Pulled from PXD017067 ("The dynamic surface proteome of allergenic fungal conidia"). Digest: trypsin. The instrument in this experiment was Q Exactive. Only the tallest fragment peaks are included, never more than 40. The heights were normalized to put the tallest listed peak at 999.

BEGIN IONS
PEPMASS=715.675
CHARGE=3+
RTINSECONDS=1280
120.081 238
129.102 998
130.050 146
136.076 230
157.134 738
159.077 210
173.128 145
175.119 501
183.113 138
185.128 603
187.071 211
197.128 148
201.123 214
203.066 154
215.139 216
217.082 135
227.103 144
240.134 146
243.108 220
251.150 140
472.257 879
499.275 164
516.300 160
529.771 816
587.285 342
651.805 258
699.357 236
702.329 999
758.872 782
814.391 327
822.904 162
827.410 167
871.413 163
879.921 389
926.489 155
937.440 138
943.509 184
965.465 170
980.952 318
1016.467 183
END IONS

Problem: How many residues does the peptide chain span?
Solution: Peptide length = 19 residues.

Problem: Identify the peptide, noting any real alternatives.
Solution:
- LASDNQLTEDDVQAEANRR (high)

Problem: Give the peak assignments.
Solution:
  157.134 a2
  159.077 int AS
  175.119 y1
  185.128 b2
  197.128 int LT-H2O
  203.066 int SD
  215.139 int LT
  243.108 int NQ
  472.257 y8++
  499.275 y4-NH3
  516.300 y4
  529.771 y9++
  587.285 y10++
  651.805 y11++
  699.357 y6-NH3
  702.329 y12++
  758.872 y13++
  814.391 y14-NH3++
  822.904 y14++
  827.410 y7-NH3
  871.413 y15-NH3++
  879.921 y15++
  926.489 y8-NH3
  937.440 y16++
  943.509 y8
  980.952 y17++
  1016.467 y18++

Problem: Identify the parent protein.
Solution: Bile pigment transporter 1 (AA0117_g4966, A0A4Q4NIU6, Alternaria alternata), residues 879 to 897.

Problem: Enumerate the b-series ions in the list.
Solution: b2.